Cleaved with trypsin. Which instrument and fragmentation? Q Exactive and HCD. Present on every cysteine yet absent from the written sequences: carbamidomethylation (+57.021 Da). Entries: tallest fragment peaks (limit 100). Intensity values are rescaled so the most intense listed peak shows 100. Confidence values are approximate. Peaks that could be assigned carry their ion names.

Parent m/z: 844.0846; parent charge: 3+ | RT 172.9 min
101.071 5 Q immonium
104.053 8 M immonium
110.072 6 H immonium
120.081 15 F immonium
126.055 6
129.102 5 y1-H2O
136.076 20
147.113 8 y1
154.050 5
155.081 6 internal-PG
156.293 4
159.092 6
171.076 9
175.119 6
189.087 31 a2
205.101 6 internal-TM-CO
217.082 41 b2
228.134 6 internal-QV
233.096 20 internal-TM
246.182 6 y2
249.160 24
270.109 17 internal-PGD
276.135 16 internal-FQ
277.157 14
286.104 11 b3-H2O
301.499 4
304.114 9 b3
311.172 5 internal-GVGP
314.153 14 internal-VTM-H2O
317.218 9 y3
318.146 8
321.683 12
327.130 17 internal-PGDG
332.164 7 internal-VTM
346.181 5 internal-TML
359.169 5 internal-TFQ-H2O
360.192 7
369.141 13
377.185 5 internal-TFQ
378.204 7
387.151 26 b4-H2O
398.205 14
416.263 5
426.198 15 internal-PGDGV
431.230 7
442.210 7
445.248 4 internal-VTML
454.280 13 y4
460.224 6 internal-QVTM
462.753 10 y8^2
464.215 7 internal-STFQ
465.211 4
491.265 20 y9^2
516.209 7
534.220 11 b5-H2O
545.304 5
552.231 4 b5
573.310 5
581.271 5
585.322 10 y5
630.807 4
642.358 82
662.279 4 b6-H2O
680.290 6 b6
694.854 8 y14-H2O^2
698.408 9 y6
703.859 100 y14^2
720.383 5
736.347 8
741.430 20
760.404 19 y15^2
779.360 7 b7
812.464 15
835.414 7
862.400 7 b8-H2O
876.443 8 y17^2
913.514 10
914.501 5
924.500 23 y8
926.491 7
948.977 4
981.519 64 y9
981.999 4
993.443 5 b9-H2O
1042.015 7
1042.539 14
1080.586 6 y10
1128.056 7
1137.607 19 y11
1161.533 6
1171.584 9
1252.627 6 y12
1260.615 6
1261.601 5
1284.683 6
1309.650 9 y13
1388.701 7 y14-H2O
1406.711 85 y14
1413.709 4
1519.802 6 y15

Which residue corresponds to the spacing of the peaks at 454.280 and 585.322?
Gap 131.042: methionine (M), residue mass 131.040.

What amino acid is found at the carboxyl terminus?
Lysine [K].

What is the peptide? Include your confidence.
SESTFQVTMLPGDGVGPELMHAVK
Assignment confidence: very strong

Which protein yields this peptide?
Isocitrate dehydrogenase [NAD] subunit, mitochondrial (IDH3B, A0A8V0XTU3, Gallus gallus), residues 44 to 67 (other genes whose proteins hold it: 1).

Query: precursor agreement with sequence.
Against the calculated m/z of 844.0821, the error is +3.0 ppm.

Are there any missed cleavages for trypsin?
Missed cleavages: none.

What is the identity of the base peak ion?
m/z: 703.859 | Ion: y14^2 | Description: the last 14 residues (PGDGVGPELMHAVK), charge 2+